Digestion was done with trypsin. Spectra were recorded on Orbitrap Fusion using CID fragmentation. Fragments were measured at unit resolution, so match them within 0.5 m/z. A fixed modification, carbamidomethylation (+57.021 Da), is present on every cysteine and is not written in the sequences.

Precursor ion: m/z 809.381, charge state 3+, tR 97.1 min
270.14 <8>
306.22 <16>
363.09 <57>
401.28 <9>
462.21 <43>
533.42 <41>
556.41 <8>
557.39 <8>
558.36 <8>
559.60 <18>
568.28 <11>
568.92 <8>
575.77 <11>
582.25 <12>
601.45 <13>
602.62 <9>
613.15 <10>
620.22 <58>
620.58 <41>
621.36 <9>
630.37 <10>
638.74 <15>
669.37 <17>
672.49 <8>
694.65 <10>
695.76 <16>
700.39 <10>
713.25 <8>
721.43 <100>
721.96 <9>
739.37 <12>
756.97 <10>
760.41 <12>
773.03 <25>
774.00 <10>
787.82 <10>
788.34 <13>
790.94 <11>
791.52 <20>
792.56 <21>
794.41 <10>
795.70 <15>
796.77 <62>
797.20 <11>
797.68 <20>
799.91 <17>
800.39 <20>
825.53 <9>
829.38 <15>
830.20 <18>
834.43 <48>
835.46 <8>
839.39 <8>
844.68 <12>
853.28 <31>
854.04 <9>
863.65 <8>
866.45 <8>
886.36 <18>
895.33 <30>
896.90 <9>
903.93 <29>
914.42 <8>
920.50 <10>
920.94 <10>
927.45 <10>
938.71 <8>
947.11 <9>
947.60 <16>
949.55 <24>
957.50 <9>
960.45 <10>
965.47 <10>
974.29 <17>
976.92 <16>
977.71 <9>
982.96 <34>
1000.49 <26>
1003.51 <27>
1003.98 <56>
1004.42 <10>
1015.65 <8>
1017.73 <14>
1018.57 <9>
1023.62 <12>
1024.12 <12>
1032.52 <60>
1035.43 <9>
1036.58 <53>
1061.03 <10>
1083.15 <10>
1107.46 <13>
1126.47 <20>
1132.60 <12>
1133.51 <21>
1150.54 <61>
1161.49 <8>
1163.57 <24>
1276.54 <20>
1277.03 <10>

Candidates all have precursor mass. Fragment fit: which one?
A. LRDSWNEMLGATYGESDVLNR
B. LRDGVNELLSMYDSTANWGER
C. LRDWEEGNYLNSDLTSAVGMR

LRDWEEGNYLNSDLTSAVGMR, candidate C. b and y ions with a match: 7 for A, 6 for B and 31 for C.

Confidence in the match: 99%
Fragment assignments: y7 = 721.43, b13^2+ = 796.77, y11 = 1150.54, b18^2+ = 1032.52, y6 = 620.22, y3 = 363.09, y10 = 1036.58, y8 = 834.43, y4 = 462.21, y5 = 533.42, b17^2+ = 982.96, b14^2+ = 853.28, b15^2+ = 903.93, b8 = 1000.49, y9 = 949.55, b9 = 1163.57, b10 = 1276.54, b20^2+ = 1126.47, b7 = 886.36, y2 = 306.22, b16^2+ = 947.60, b6 = 829.38, b12^2+ = 739.37, y11^2+ = 575.77, b5 = 700.39, b19^2+ = 1061.03, y8 isotope = 835.46, b2 = 270.14, b16-18^2+ = 938.71